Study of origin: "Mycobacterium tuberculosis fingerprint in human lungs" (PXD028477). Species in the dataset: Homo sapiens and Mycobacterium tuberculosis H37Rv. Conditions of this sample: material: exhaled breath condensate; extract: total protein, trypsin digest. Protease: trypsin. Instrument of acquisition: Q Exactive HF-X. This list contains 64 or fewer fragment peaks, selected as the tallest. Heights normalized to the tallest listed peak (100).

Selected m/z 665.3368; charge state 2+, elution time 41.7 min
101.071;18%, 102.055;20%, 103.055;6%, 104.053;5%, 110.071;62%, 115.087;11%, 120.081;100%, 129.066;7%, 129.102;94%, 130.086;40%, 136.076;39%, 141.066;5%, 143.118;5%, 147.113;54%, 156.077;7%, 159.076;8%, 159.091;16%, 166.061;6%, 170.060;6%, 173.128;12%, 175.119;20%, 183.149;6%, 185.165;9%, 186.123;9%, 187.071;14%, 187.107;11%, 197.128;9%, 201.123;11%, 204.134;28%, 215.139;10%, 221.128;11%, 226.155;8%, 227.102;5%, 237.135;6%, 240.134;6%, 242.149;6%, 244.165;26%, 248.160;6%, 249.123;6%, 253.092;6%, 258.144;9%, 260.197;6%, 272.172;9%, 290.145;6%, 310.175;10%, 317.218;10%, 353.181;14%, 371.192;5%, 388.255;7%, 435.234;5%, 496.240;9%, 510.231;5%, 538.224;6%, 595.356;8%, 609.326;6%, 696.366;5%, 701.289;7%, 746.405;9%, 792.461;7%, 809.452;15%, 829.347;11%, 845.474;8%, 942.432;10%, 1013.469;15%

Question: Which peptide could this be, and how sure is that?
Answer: GEVDHYQLALGK 0.90

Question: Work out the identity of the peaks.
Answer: 101.071 [imm. Q], 102.055 [imm. E], 110.071 [imm. H], 129.102 [y1-H2O], 130.086 [y1-NH3], 136.076 [imm. Y], 147.113 [y1], 159.076 [a2], 186.123 [y2-H2O], 187.071 [b2], 187.107 [y2-NH3], 204.134 [y2], 242.149 [internal ALG], 258.144 [a3], 317.218 [y3], 388.255 [y4], 510.231 [a5], 538.224 [b5], 701.289 [b6], 792.461 [y7], 829.347 [b7], 942.432 [b8], 1013.469 [b9]

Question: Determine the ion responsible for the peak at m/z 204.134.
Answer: The ion observed at m/z 204.134 is y2. It represents the last 2 residues (GK), charge 1+.

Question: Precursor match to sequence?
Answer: The calculated m/z is 665.3435, so the error is -10.1 ppm.